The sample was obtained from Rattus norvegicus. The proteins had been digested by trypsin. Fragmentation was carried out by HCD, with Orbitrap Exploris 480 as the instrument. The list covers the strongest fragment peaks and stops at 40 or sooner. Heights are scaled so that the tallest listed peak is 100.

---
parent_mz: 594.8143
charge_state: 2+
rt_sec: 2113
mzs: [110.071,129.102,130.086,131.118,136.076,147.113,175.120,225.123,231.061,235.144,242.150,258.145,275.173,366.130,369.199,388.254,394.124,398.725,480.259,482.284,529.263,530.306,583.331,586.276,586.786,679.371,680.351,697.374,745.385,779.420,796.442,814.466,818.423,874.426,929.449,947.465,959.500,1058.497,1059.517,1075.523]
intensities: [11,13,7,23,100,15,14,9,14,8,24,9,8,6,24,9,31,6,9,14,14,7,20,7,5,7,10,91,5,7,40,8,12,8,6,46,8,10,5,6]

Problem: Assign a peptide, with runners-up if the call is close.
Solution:
1) LQEDSEVLQK	0.99

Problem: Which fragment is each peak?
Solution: y1 at 147.113, y2 at 275.173, y3 at 388.254, y7 at 818.423, y8 at 947.465, y9 at 1075.523, b2 at 242.150, y1-H2O at 129.102, y1-NH3 at 130.086, y2-NH3 at 258.145, y8-H2O at 929.449, y9-NH3 at 1058.497, y9-H2O(2+) at 529.263, b2-NH3 at 225.123

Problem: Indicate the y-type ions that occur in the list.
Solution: y1, y2, y3, y7, y8 and y9.

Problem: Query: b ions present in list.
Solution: b2.